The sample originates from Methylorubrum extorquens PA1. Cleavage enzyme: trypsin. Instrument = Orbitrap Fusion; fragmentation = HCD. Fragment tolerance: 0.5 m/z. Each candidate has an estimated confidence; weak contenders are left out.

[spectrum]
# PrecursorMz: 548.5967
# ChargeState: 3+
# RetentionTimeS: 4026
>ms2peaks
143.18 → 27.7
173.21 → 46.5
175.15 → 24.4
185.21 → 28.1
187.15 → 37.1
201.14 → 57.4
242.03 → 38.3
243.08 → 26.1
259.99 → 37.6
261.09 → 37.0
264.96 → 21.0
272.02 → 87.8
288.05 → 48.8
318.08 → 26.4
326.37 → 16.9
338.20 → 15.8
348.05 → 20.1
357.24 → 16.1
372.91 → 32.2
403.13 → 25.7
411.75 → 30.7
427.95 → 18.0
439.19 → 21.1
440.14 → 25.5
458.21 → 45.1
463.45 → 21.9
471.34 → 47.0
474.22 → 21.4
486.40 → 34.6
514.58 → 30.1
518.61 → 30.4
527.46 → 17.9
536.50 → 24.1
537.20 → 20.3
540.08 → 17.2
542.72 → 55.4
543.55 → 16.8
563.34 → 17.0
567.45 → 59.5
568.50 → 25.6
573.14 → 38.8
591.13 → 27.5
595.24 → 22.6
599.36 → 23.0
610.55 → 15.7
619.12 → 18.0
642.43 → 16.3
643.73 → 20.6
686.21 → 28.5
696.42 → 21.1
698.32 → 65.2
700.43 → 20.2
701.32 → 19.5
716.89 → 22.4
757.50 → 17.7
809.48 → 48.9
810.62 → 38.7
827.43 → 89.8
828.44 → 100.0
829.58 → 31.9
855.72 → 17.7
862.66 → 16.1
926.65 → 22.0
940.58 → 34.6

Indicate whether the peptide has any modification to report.
None.

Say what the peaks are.
y1 +R at 175.15, y2 +Y at 338.20, y3 +T at 439.19, y4 +Q at 567.45, y5 +M at 698.32, y6 +E at 827.43, y7 +L at 940.58, y8 2+ +I at 527.46, y11 2+ +GPY at 686.21, b6 at 591.13, b9 2+ +ILE at 474.22, a6 at 563.34, p-H2O 3+ at 542.72, y4 M+1 at 568.50

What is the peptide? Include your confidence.
SGEGPYILEMQTYR
Estimated probability: 99%

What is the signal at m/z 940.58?
At m/z 940.58: y7, corresponding to the last 7 residues (LEMQTYR), charge 1+.

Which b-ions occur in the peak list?
b6 and b9.

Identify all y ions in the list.
y1, y2, y3, y4, y5, y6, y7, y8 and y11.